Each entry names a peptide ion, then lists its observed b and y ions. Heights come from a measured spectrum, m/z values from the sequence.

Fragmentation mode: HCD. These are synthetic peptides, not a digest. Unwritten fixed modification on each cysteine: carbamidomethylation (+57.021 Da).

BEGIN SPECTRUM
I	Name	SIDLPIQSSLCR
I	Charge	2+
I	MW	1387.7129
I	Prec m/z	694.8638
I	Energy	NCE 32
n | m/z | abundance | annotation
1 | 175.119 | 40 | y1
2 | 201.123 | 300 | b2
3 | 316.150 | 799 | b3
4 | 335.150 | 20 | y2
5 | 429.234 | 30 | b4
6 | 448.234 | 20 | y3
7 | 480.750 | 170 | y8^2
8 | 526.287 | 20 | b5
9 | 535.266 | 40 | y4
10 | 537.292 | 40 | y9^2
11 | 622.298 | 140 | y5
12 | 750.356 | 210 | y6
13 | 863.440 | 90 | y7
14 | 960.493 | 999 | y8
15 | 1073.577 | 60 | y9
16 | 1188.604 | 160 | y10
END SPECTRUM

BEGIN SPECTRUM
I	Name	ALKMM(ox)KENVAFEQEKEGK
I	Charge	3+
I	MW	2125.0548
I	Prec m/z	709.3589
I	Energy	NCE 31
n | m/z | abundance | annotation
1 | 147.113 | 189 | y1
2 | 185.128 | 243 | b2
3 | 204.134 | 540 | y2
4 | 313.223 | 108 | b3
5 | 333.177 | 216 | y3
6 | 424.211 | 81 | y7^2
7 | 424.722 | 54 | b7^2
8 | 444.264 | 216 | b4
9 | 461.272 | 270 | y4
10 | 481.744 | 189 | b8^2
11 | 497.746 | 324 | y8^2
12 | 531.278 | 189 | b9^2
13 | 533.264 | 135 | y9^2
14 | 566.796 | 270 | b10^2
15 | 582.798 | 54 | y10^2
16 | 590.314 | 270 | y5
17 | 591.299 | 243 | b5
18 | 639.820 | 54 | y11^2
19 | 640.331 | 81 | b11^2
20 | 704.341 | 162 | y12^2
21 | 704.852 | 81 | b12^2
22 | 718.373 | 405 | y6
23 | 768.389 | 162 | y13^2
24 | 768.881 | 162 | b13^2
25 | 833.402 | 108 | b14^2
26 | 841.906 | 243 | y14^2
27 | 847.416 | 675 | y7
28 | 848.437 | 270 | b7
29 | 907.427 | 486 | y15^2
30 | 962.480 | 162 | b8
31 | 971.474 | 405 | y16^2
32 | 994.484 | 999 | y8
33 | 1065.521 | 783 | y9
34 | 1164.589 | 81 | y10
35 | 1278.632 | 54 | y11
END SPECTRUM

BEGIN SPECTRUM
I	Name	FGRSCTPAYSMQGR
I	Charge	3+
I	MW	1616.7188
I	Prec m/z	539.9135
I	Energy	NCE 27
n | m/z | abundance | annotation
1 | 175.119 | 30 | y1
2 | 232.140 | 80 | y2
3 | 246.123 | 30 | y4^2
4 | 289.639 | 40 | y5^2
5 | 304.634 | 20 | b5^2
6 | 355.158 | 110 | b6^2
7 | 360.199 | 230 | y3
8 | 361.198 | 40 | b3
9 | 371.171 | 120 | y6^2
10 | 403.684 | 200 | b7^2
11 | 439.203 | 220 | b8^2
12 | 448.230 | 60 | b4
13 | 455.216 | 460 | y8^2
14 | 491.239 | 340 | y4
15 | 505.740 | 20 | y9^2
16 | 520.735 | 80 | b9^2
17 | 564.251 | 60 | b10^2
18 | 578.271 | 999 | y5
19 | 608.261 | 70 | b5
20 | 707.322 | 20 | y12^2
21 | 709.309 | 470 | b6
22 | 741.335 | 809 | y6
23 | 812.372 | 260 | y7
24 | 877.398 | 410 | b8
25 | 909.425 | 330 | y8
26 | 1040.462 | 40 | b9
27 | 1127.494 | 20 | b10
END SPECTRUM

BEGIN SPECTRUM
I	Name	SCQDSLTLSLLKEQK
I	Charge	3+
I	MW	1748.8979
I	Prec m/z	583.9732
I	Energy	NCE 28
n | m/z | abundance | annotation
1 | 147.113 | 60 | y1
2 | 248.070 | 519 | b2
3 | 275.171 | 80 | y2
4 | 376.129 | 40 | b3
5 | 379.742 | 20 | y6^2
6 | 404.214 | 50 | y3
7 | 423.258 | 50 | y7^2
8 | 479.800 | 40 | y8^2
9 | 491.155 | 30 | b4
10 | 530.324 | 130 | y9^2
11 | 532.309 | 140 | y4
12 | 578.188 | 20 | b5
13 | 586.866 | 70 | y10^2
14 | 630.382 | 210 | y11^2
15 | 645.393 | 140 | y5
16 | 687.896 | 509 | y12^2
17 | 691.272 | 30 | b6
18 | 751.925 | 999 | y13^2
19 | 758.477 | 100 | y6
20 | 792.319 | 20 | b7
21 | 831.940 | 50 | y14^2
22 | 845.509 | 260 | y7
23 | 958.593 | 120 | y8
24 | 1059.641 | 110 | y9
25 | 1172.725 | 10 | y10
26 | 1259.757 | 10 | y11
END SPECTRUM

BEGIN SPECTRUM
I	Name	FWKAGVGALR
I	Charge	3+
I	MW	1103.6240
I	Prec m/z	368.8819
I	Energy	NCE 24
n | m/z | abundance | annotation
1 | 175.119 | 90 | y1
2 | 180.124 | 40 | y3^2
3 | 208.634 | 50 | y4^2
4 | 258.169 | 20 | y5^2
5 | 288.203 | 220 | y2
6 | 334.155 | 80 | b2
7 | 345.192 | 20 | b6^2
8 | 359.240 | 130 | y3
9 | 386.245 | 500 | y8^2
10 | 416.262 | 999 | y4
11 | 479.285 | 639 | y9^2
12 | 515.330 | 90 | y5
13 | 533.287 | 30 | b4
14 | 572.352 | 260 | y6
15 | 590.309 | 120 | b5
16 | 643.389 | 809 | y7
17 | 689.377 | 30 | b6
18 | 771.484 | 60 | y8
END SPECTRUM

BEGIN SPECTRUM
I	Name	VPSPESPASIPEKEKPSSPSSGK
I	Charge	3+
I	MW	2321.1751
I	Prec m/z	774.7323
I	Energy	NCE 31
n | m/z | abundance | annotation
1 | 147.113 | 34 | y1
2 | 197.128 | 352 | b2
3 | 204.134 | 57 | y2
4 | 284.160 | 329 | b3
5 | 291.166 | 68 | y3
6 | 378.198 | 23 | y4
7 | 437.735 | 23 | y9^2
8 | 475.251 | 216 | y5
9 | 502.256 | 11 | y10^2
10 | 510.256 | 45 | b5
11 | 562.283 | 57 | y6
12 | 566.304 | 102 | y11^2
13 | 597.288 | 68 | b6
14 | 649.315 | 45 | y7
15 | 679.352 | 579 | y13^2
16 | 724.867 | 45 | b14^2
17 | 735.894 | 57 | y14^2
18 | 746.368 | 783 | y8
19 | 765.378 | 45 | b8
20 | 779.410 | 102 | y15^2
21 | 788.914 | 91 | b15^2
22 | 814.928 | 57 | y16^2
23 | 852.410 | 102 | b9
24 | 863.455 | 806 | y17^2
25 | 874.463 | 170 | y9
26 | 880.957 | 11 | b17^2
27 | 906.971 | 568 | y18^2
28 | 924.473 | 11 | b18^2
29 | 965.494 | 170 | b10
30 | 971.492 | 204 | y19^2
31 | 1003.505 | 136 | y10
32 | 1020.018 | 999 | y20^2
33 | 1063.534 | 636 | y21^2
34 | 1088.542 | 11 | b22^2
35 | 1112.061 | 91 | y22^2
36 | 1131.600 | 68 | y11
37 | 1191.589 | 23 | b12
38 | 1260.643 | 34 | y12
39 | 1357.696 | 522 | y13
40 | 1448.727 | 11 | b14
41 | 1470.780 | 23 | y14
42 | 1557.812 | 23 | y15
43 | 1628.849 | 11 | y16
44 | 1725.902 | 34 | y17
END SPECTRUM

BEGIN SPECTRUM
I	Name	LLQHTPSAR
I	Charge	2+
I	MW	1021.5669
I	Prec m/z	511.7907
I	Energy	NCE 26
n | m/z | abundance | annotation
1 | 175.119 | 60 | y1
2 | 227.175 | 230 | b2
3 | 333.188 | 20 | y3
4 | 334.677 | 260 | y6^2
5 | 355.234 | 220 | b3
6 | 398.707 | 559 | y7^2
7 | 430.241 | 669 | y4
8 | 455.249 | 450 | y8^2
9 | 492.293 | 170 | b4
10 | 531.289 | 629 | y5
11 | 593.341 | 250 | b5
12 | 668.347 | 999 | y6
13 | 796.406 | 440 | y7
14 | 848.462 | 30 | b8
15 | 909.490 | 30 | y8
END SPECTRUM

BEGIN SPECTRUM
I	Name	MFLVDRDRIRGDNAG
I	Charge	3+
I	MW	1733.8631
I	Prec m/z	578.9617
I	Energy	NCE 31
n | m/z | abundance | annotation
1 | 279.116 | 666 | b2
2 | 429.731 | 666 | y8^2
3 | 565.295 | 999 | y10^2
4 | 728.884 | 333 | y13^2
5 | 794.904 | 333 | b13^2
END SPECTRUM

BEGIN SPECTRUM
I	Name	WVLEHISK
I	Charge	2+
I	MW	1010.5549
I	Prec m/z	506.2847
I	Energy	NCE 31
n | m/z | abundance | annotation
1 | 147.113 | 80 | y1
2 | 234.145 | 130 | y2
3 | 286.155 | 250 | b2
4 | 347.229 | 70 | y3
5 | 363.711 | 30 | y6^2
6 | 399.239 | 20 | b3
7 | 413.245 | 10 | y7^2
8 | 484.288 | 190 | y4
9 | 613.330 | 160 | y5
10 | 665.341 | 30 | b5
11 | 726.414 | 999 | y6
12 | 778.425 | 20 | b6
13 | 825.483 | 350 | y7
14 | 865.457 | 10 | b7
END SPECTRUM

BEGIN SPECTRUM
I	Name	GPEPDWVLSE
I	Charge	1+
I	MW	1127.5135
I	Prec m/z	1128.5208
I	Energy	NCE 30
n | m/z | abundance | annotation
1 | 155.081 | 210 | b2
2 | 284.124 | 769 | b3
3 | 348.177 | 140 | y3
4 | 381.177 | 130 | b4
5 | 496.204 | 400 | b5
6 | 633.324 | 240 | y5
7 | 682.283 | 819 | b6
8 | 781.352 | 999 | b7
9 | 845.404 | 599 | y7
10 | 894.436 | 440 | b8
11 | 981.468 | 150 | b9
END SPECTRUM

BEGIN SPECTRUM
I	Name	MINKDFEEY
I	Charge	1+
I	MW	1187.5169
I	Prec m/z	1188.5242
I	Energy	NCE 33
n | m/z | abundance | annotation
1 | 245.132 | 509 | b2
2 | 359.175 | 420 | b3
3 | 487.270 | 180 | b4
4 | 602.297 | 999 | b5
5 | 749.365 | 390 | b6
6 | 830.357 | 310 | y6
7 | 878.408 | 320 | b7
8 | 944.400 | 260 | y7
9 | 1007.450 | 210 | b8
END SPECTRUM

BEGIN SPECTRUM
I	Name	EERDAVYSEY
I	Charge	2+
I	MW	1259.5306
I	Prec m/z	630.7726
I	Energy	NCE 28
n | m/z | abundance | annotation
1 | 182.081 | 729 | y1
2 | 259.092 | 20 | b2
3 | 311.124 | 140 | y2
4 | 350.667 | 20 | b6^2
5 | 398.156 | 140 | y3
6 | 415.194 | 20 | b3
7 | 432.198 | 30 | b7^2
8 | 475.714 | 60 | b8^2
9 | 530.221 | 40 | b4
10 | 540.236 | 20 | b9^2
11 | 561.219 | 90 | y4
12 | 601.258 | 150 | b5
13 | 660.288 | 10 | y5
14 | 700.326 | 999 | b6
15 | 863.389 | 969 | b7
16 | 950.421 | 699 | b8
17 | 1002.453 | 30 | y8
18 | 1079.464 | 899 | b9
19 | 1131.495 | 10 | y9
END SPECTRUM

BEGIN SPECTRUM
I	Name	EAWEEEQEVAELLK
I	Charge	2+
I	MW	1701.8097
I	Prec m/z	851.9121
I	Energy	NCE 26
n | m/z | abundance | annotation
1 | 147.113 | 230 | y1
2 | 201.087 | 100 | b2
3 | 260.197 | 260 | y2
4 | 373.281 | 250 | y3
5 | 387.166 | 270 | b3
6 | 502.324 | 260 | y4
7 | 516.209 | 220 | b4
8 | 573.361 | 410 | y5
9 | 645.251 | 160 | b5
10 | 672.429 | 230 | y6
11 | 751.872 | 709 | y12^2
12 | 774.294 | 60 | b6
13 | 787.391 | 50 | y13^2
14 | 801.472 | 390 | y7
15 | 929.530 | 470 | y8
16 | 1031.395 | 120 | b8
17 | 1058.573 | 679 | y9
18 | 1130.464 | 100 | b9
19 | 1187.615 | 999 | y10
20 | 1201.501 | 80 | b10
21 | 1316.658 | 759 | y11
22 | 1330.543 | 60 | b11
23 | 1502.737 | 110 | y12
END SPECTRUM

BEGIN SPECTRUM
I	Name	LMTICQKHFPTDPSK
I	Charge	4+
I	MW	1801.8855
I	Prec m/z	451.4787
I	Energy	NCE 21
n | m/z | abundance | annotation
1 | 147.113 | 50 | y1
2 | 245.132 | 90 | b2
3 | 322.666 | 70 | y6^2
4 | 331.198 | 310 | y3
5 | 396.200 | 40 | y7^2
6 | 486.578 | 30 | y12^3
7 | 491.572 | 40 | b12^3
8 | 506.757 | 20 | b8^2
9 | 520.261 | 999 | y13^3
10 | 547.272 | 40 | y5
11 | 563.941 | 589 | y14^3
12 | 644.325 | 150 | y6
13 | 672.822 | 110 | y11^2
14 | 729.364 | 20 | y12^2
15 | 779.888 | 50 | y13^2
END SPECTRUM